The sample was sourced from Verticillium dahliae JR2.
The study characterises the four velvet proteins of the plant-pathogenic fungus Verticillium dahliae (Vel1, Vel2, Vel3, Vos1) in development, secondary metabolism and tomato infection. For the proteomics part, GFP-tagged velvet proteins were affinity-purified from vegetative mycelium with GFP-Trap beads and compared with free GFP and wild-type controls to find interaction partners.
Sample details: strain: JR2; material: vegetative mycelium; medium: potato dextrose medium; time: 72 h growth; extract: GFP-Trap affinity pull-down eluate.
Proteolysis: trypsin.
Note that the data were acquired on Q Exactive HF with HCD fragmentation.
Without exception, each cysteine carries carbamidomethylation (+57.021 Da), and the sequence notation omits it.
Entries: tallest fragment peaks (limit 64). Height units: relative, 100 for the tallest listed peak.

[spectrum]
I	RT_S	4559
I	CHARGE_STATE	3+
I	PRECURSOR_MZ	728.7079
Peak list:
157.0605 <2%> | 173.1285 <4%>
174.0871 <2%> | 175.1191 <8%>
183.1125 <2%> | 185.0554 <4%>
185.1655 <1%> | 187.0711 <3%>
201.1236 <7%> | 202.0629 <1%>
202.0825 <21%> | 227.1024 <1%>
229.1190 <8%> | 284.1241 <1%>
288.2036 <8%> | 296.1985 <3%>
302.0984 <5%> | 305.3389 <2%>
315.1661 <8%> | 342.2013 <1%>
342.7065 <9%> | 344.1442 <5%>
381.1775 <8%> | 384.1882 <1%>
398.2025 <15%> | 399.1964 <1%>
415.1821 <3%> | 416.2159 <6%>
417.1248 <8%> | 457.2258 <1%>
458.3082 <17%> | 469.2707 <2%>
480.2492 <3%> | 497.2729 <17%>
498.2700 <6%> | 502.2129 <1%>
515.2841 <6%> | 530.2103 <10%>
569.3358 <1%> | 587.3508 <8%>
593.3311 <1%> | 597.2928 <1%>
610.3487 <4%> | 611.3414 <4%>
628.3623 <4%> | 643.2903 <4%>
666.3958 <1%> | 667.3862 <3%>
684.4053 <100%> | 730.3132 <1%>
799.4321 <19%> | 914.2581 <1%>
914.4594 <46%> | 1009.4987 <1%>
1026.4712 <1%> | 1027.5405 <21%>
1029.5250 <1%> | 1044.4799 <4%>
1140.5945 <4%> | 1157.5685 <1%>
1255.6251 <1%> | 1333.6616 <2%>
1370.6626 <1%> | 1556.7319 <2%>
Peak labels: y1 +R at 175.1191 | y2 +L at 288.2036 | y4 +GI at 458.3082 | y5 +E at 587.3508 | y6 +P at 684.4053 | y6^2 at 342.7065 | y7 +D at 799.4321 | y8 +D at 914.4594 | y9 +L at 1027.5405 | y14 at 1556.7319 | b2 +SN at 202.0825 | b3 +L at 315.1661 | b4 +T at 416.2159 | b5 +V at 515.2841 | b6 +I at 628.3623 | b10 at 1044.4799 | b11 +L at 1157.5685 | y5-18 at 569.3358 | y6-18 at 666.3958 | b2-17 at 185.0554 | b4-18 at 398.2025 | b5-18 at 497.2729 | b6-18 at 610.3487 | b6-17 at 611.3414 | b10-18 at 1026.4712 | a2 at 174.0871 | internal TV-28 at 173.1285 | internal TV-18 at 183.1125 | internal DA at 187.0711 | internal TV at 201.1236 | internal PE at 227.1024 | internal ID at 229.1190 | internal PEG at 284.1241 | internal DAD at 302.0984 | internal DLL at 342.2013 | internal DDL at 344.1442 | internal IDAD at 415.1821 | internal DADD at 417.1248 | internal DDLL at 457.2258
Sequence: SNLTVIDADDLLDDPEGILR (0.99)
Modified residues: none
Molecular formula: C93H154N24O36
Mass error: +2.8 ppm
Matched intensity: 86%
Neutral mass: 2183.102 Da
Residues the ladder does not order: S1-N2, D7-D10, G17-I18